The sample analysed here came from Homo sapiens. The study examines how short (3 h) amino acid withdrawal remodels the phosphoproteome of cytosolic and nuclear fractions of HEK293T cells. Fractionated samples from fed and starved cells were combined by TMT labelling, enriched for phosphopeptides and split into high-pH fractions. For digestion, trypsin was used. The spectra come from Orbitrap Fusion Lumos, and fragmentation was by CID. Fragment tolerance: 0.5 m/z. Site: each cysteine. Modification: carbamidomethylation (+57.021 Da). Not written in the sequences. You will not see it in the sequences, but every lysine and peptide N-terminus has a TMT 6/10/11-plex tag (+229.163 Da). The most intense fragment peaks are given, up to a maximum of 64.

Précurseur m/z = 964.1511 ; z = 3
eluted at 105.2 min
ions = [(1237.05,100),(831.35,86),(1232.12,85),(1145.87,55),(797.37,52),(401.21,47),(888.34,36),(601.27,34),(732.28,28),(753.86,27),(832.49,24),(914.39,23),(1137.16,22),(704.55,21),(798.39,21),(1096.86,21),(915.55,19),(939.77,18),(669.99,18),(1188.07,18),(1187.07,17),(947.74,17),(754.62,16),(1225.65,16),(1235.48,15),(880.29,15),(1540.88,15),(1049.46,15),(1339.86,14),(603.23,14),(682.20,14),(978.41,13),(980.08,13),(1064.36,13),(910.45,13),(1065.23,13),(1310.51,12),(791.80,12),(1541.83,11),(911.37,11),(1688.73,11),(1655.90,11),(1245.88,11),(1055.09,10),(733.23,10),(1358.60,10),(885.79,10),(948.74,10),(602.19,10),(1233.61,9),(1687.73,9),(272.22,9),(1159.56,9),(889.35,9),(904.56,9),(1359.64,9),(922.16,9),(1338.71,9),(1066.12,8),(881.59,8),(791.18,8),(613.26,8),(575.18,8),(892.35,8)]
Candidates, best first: {"TNSAEVTPPVLSVMGEAT(ph)PVSIEPR": "almost certain, 98%"}
Mass error: -2.9 ppm
Bond coverage: 14 of 24
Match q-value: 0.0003
Organism: Homo sapiens
Marked peaks:
m/z 1237.05: b22-H2O++
m/z 831.35: b6
m/z 1232.12: y24-H3PO4++
m/z 1145.87: b20++
m/z 797.37: y7
m/z 401.21: y3
m/z 601.27: y5
m/z 732.28: b5
m/z 753.86: b13-H2O++
m/z 832.49: b6 iso1
m/z 914.39: b7-H2O
m/z 704.55: b12-H2O++
m/z 798.39: y7 iso1
m/z 669.99: b11++
m/z 1225.65: b10
m/z 1235.48: y11
m/z 1049.46: y9
m/z 603.23: b4
m/z 978.41: y8
m/z 980.08: y18++
m/z 1655.90: b14
m/z 1245.88: b22++
m/z 1358.60: b24++
m/z 602.19: y5 iso1
m/z 272.22: y2
m/z 1338.71: b11